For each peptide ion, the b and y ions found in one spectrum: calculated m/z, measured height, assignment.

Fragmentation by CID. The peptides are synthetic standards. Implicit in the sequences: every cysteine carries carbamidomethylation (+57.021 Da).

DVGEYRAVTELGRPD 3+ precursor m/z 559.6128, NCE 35
(215.103, 10) [b2], (231.098, 8) [y2], (279.156, 1) [y5++], (343.677, 1) [y6++], (387.199, 4) [y3]
(394.201, 11) [y7++], (396.188, 2) [b7++], (401.167, 4) [b4], (443.735, 3) [y8++], (444.220, 67) [y4]
(445.722, 29) [b8++], (479.254, 2) [y9++], (496.246, 12) [b9++], (617.309, 39) [b11++], (638.836, 22) [y11++]
(645.820, 5) [b12++], (686.347, 8) [y6], (703.357, 4) [y12++], (720.331, 2) [b6], (723.870, 17) [b13++]
(731.868, 100) [y13++], (787.394, 20) [y7], (791.368, 4) [b7], (890.437, 10) [b8], (991.484, 2) [b9]
(1120.527, 6) [b10]

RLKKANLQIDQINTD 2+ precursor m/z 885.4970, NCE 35
(270.192, 3) [b2], (349.135, 1) [y3], (398.287, 9) [b3], (412.777, 3) [b7++], (462.219, 4) [y4]
(476.806, 1) [b8++], (526.382, 13) [b4], (533.348, 9) [b9++], (590.278, 26) [y5], (590.862, 12) [b10++]
(597.419, 8) [b5], (654.891, 42) [b11++], (686.857, 5) [y12++], (705.305, 3) [y6], (711.462, 100) [b6]
(750.904, 6) [y13++], (768.454, 82) [b13++], (807.446, 8) [y14++], (818.389, 44) [y7], (824.547, 27) [b7]
(946.448, 4) [y8], (952.605, 26) [b8], (1059.532, 4) [y9], (1065.689, 33) [b9], (1180.716, 86) [b10]
(1244.612, 3) [y11], (1308.775, 4) [b11], (1372.707, 4) [y12], (1421.859, 8) [b12], (1500.802, 3) [y13]

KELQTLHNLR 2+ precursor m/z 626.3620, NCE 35
(258.145, 9) [b2], (288.203, 10) [y2], (326.698, 3) [y5++], (357.213, 5) [b6++], (371.229, 17) [b3]
(402.246, 40) [y3], (425.743, 2) [b7++], (441.251, 10) [y7++], (482.764, 16) [b8++], (497.793, 43) [y8++]
(499.287, 5) [b4], (539.305, 100) [y4], (562.315, 86) [y9++], (600.335, 21) [b5], (652.389, 50) [y5]
(713.419, 21) [b6], (753.437, 91) [y6], (850.478, 21) [b7], (881.495, 67) [y7], (964.521, 7) [b8]
(994.579, 78) [y8], (1077.605, 17) [b9], (1123.622, 34) [y9]

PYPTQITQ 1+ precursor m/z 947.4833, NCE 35
(459.224, 2) [b4], (489.267, 4) [y4], (587.282, 14) [b5], (687.367, 100) [y6], (700.366, 66) [b6]
(801.414, 41) [b7], (850.430, 8) [y7]

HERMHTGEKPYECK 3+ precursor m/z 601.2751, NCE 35
(267.109, 5) [b2], (307.143, 51) [y2], (346.158, 3) [b5++], (396.682, 5) [b6++], (412.702, 2) [y6++]
(425.193, 12) [b7++], (436.186, 4) [y3], (489.714, 20) [b8++], (505.734, 25) [y8++], (554.250, 100) [b4]
(556.258, 46) [y9++], (683.820, 10) [b11++], (690.308, 4) [y11++], (691.309, 34) [b5], (696.302, 79) [y5]
(748.341, 96) [b12++], (768.358, 2) [y12++], (792.357, 5) [b6], (824.397, 17) [y6], (828.356, 40) [b13++]
(849.378, 3) [b7], (953.440, 5) [y7], (978.421, 13) [b8], (1010.461, 7) [y8], (1106.516, 6) [b9]
(1111.509, 3) [y9]

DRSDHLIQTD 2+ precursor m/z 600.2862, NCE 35
(235.092, 3) [y2], (306.130, 2) [b5++], (363.151, 18) [y3], (363.693, 2) [y6++], (419.214, 13) [b7++]
(474.194, 13) [b4], (476.235, 4) [y4], (483.244, 100) [b8++], (533.767, 39) [b9++], (542.773, 22) [y9++]
(589.319, 4) [y5], (611.253, 11) [b5], (724.337, 28) [b6], (726.378, 4) [y6], (837.421, 67) [b7]
(965.480, 11) [b8]

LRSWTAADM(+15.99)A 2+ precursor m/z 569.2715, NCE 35
(237.090, 14) [y2], (270.192, 10) [b2], (352.117, 28) [y3], (357.224, 3) [b3], (423.154, 20) [y4]
(451.230, 11) [b8++], (494.192, 25) [y5], (512.729, 3) [y9++], (524.748, 100) [b9++], (543.304, 28) [b4]
(595.239, 13) [y6], (644.352, 31) [b5], (715.389, 52) [b6], (781.319, 2) [y7], (786.426, 69) [b7]
(868.351, 11) [y8], (901.453, 35) [b8]

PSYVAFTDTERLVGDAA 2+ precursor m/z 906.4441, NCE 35
(447.224, 8) [b4], (518.261, 17) [b5], (634.301, 33) [b11++], (665.329, 17) [b6], (690.843, 50) [b12++]
(701.394, 17) [y7], (740.378, 50) [b13++], (766.377, 8) [b7], (768.888, 8) [b14++], (814.402, 75) [y15++]
(826.402, 75) [b15++], (830.437, 25) [y8], (861.920, 100) [b16++], (881.404, 17) [b8], (931.484, 25) [y9]
(1046.511, 25) [y10], (1111.494, 8) [b10], (1147.559, 42) [y11], (1267.595, 8) [b11], (1294.627, 33) [y12]
(1365.664, 33) [y13], (1380.679, 25) [b12], (1464.733, 8) [y14], (1479.748, 25) [b13]

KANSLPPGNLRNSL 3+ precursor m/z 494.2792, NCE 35
(200.139, 1) [b2], (201.111, 2) [b4++], (219.134, 2) [y2], (257.653, 2) [b5++], (301.685, 2) [y5++]
(306.179, 9) [b6++], (354.706, 3) [b7++], (358.706, 6) [y6++], (383.216, 6) [b8++], (401.214, 3) [b4]
(435.743, 6) [y8++], (440.238, 5) [b9++], (484.270, 100) [y9++], (489.278, 7) [y4], (496.780, 2) [b10++]
(514.298, 59) [b5], (574.830, 7) [b11++], (584.328, 1) [y11++], (602.362, 8) [y5], (611.351, 6) [b6]
(631.852, 6) [b12++], (675.368, 90) [b13++], (676.868, 5) [y13++], (716.405, 4) [y6], (765.425, 4) [b8]
(773.426, 6) [y7], (870.479, 11) [y8], (879.468, 2) [b9], (967.532, 2) [y9]